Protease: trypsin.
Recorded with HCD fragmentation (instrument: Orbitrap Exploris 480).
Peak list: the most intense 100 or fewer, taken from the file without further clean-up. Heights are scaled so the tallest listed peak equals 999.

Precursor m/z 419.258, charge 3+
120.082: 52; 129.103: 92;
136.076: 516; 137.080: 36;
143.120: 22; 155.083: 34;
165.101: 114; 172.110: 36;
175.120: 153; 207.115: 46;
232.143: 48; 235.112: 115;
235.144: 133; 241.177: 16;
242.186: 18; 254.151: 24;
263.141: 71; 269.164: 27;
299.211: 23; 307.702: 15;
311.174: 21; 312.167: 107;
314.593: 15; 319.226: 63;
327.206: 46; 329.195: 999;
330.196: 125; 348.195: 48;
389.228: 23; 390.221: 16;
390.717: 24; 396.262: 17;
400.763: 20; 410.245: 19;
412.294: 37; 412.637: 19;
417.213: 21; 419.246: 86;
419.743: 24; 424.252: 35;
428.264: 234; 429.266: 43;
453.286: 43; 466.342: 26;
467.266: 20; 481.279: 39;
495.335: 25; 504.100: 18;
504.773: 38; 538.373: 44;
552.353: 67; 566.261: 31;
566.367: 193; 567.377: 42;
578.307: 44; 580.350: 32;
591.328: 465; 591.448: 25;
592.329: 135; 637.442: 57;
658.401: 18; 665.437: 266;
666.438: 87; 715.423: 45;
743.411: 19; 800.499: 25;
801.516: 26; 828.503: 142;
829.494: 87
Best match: LKGLPGVYVPGR
Conf.: high
Chemical formula: C59H98N16O14
Monoisotopic mass: 1254.7448 Da
Cleavages seen: 9 of 11
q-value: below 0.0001
Source protein: Cytochrome C (C3Y92_05095, A0A4P6HHP7)
Precursor neutral mass: 1254.752 Da
Peak annotations:
- immonium Y, 136.076
- immonium Y 13C, 137.080
- int PG, 155.083
- y3²⁺, 165.101
- y1, 175.120
- y2, 232.143
- int VY-CO, 235.144
- b2, 242.186
- int PGV, 254.151
- int VY, 263.141
- b3, 299.211
- y3-NH3, 312.167
- y3, 329.195
- y3 13C, 330.196
- int KGLP, 396.262
- b4, 412.294
- int PGVY, 417.213
- y4, 428.264
- y4 13C, 429.266
- a6, 538.373
- b6, 566.367
- y5, 591.328
- y5 13C, 592.329
- a7, 637.442
- b7, 665.437
- b7 13C, 666.438
- b8, 828.503